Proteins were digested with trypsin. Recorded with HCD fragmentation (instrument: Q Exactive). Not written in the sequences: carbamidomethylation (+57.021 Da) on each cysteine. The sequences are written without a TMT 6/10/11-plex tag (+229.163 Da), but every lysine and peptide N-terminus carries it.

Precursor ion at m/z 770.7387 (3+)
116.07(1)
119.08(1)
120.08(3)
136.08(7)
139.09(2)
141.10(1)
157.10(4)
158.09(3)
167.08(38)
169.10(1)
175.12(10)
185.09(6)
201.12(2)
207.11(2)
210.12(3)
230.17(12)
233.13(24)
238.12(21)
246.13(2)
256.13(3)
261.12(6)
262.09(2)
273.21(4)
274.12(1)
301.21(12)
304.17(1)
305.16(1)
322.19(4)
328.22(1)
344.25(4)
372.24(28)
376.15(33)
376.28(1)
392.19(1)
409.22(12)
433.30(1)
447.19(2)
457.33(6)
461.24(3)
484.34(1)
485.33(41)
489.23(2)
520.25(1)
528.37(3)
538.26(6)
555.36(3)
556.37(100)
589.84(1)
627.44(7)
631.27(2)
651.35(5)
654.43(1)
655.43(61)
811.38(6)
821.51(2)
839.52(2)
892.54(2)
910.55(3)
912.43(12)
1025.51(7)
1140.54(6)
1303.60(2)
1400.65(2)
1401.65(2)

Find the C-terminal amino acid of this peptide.
Arginine, i.e. R.

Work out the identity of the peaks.
| m/z | ion |
|---|---|
| 175.12 | y1 +R |
| 322.19 | y2 +F |
| 409.22 | y3 +S |
| 538.26 | y4 +E |
| 651.35 | y5 +L |
| 811.38 | y6 +C |
| 912.43 | y7 +T |
| 1025.51 | y8 +I |
| 1140.54 | y9 +D |
| 1303.60 | y10 +Y |
| 1400.65 | y11 +P |
| 301.21 | b1 +A |
| 372.24 | b2 +A |
| 485.33 | b3 +I |
| 556.37 | b4 +A |
| 655.43 | b5 +V |
| 839.52 | b7 +PS |
| 910.55 | b8 +A |
| 158.09 | y1-17 |
| 305.16 | y2-17 |
| 392.19 | y3-17 |
| 520.25 | y4-18 |
| 261.12 | y4-17^2 |
| 821.51 | b7-18 |
| 892.54 | b8-18 |
| 273.21 | a1 |
| 344.25 | a2 |
| 457.33 | a3 |
| 528.37 | a4 |
| 627.44 | a5 |
| 141.10 | internal-AP-28 |
| 157.10 | internal-PS-28 |
| 167.08 | internal-PS-18 |
| 169.10 | internal-AP |
| 185.09 | internal-PS |
| 238.12 | internal-PSA-18 |
| 246.13 | internal-CL-28 |
| 256.13 | internal-PSA |
| 262.09 | internal-TC |
| 274.12 | internal-CL |
| 376.15 | internal-PYD |
| 447.19 | internal-APYD |
| 489.23 | internal-PYDI |
| 631.27 | internal-PSAPYD |
| 120.08 | F immonium |
| 136.08 | Y immonium |
| 230.17 | intact tag |
| 1401.65 | y11 iso1 |

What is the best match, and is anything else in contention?
AAIAVPSAPYDITCLESFR (0.99)

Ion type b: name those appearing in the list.
b1, b2, b3, b4, b5, b7 and b8.